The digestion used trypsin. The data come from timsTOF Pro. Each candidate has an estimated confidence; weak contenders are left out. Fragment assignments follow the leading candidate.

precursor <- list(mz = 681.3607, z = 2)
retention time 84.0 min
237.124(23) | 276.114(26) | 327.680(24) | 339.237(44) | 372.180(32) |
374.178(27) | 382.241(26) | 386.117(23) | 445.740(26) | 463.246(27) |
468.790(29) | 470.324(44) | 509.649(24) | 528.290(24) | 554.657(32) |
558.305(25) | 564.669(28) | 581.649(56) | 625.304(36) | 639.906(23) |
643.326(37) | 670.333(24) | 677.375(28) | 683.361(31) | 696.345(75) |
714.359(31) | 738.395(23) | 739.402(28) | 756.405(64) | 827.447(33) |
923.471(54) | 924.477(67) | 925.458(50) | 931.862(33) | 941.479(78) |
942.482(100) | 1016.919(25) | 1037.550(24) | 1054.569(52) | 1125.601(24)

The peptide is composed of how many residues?
Number of residues: 13.

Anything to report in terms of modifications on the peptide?
Modifications to report: none.

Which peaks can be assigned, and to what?
941.479 = b9 | 924.477 = b9-NH3 | 756.405 = b7 | 923.471 = b9-H2O | 1054.569 = b10 | 643.326 = b6 | 625.304 = b6-H2O | 827.447 = b8 | 1037.550 = b10-NH3 | 1125.601 = b11 | 738.395 = b7-H2O | 237.124 = y2

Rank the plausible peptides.
LGTIEELANLAAF
Confidence in the match: 0.99
Not ruled out: none close

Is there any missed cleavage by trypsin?
There are none.

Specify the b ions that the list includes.
b6, b7, b8, b9, b10 and b11.